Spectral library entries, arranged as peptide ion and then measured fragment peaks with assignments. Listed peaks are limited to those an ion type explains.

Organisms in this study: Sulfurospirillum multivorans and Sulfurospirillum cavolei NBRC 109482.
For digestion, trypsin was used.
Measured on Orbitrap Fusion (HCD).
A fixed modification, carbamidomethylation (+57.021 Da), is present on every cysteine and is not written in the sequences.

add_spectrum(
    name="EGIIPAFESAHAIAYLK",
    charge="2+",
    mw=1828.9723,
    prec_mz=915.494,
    mz_array=np.array([110.071, 120.081, 129.102, 130.086, 136.076, 147.113, 169.097, 171.113, 187.071, 207.112, 235.108, 260.197, 272.160, 282.145, 300.155, 316.165, 385.244, 413.239, 423.260, 445.208, 494.297, 625.333, 678.420, 709.377, 765.919, 815.477, 906.978, 973.547, 1102.590, 1249.658, 1320.696, 1417.748]),
    intensity_array=np.array([6, 8, 16, 7, 25, 19, 9, 6, 27, 6, 6, 8, 17, 11, 95, 5, 11, 8, 5, 7, 7, 8, 6, 93, 13, 11, 7, 14, 9, 10, 8, 100]),
    annotation=["H immonium", "F immonium", "y1-H2O", "y1-NH3", "Y immonium", "y1", "int(PA)", "int(GI)", "b2", "int(AY-CO)", "int(AY)", "y2", "a3", "b3-H2O", "b3", "int(PAF)", "a4", "b4", "y3", "int(PAFE)", "y4", "y11++", "y6", "y13++", "y14++", "y7", "p-NH3++", "y9", "y10", "y11", "y12", "y13"]
)
How sure: 0.99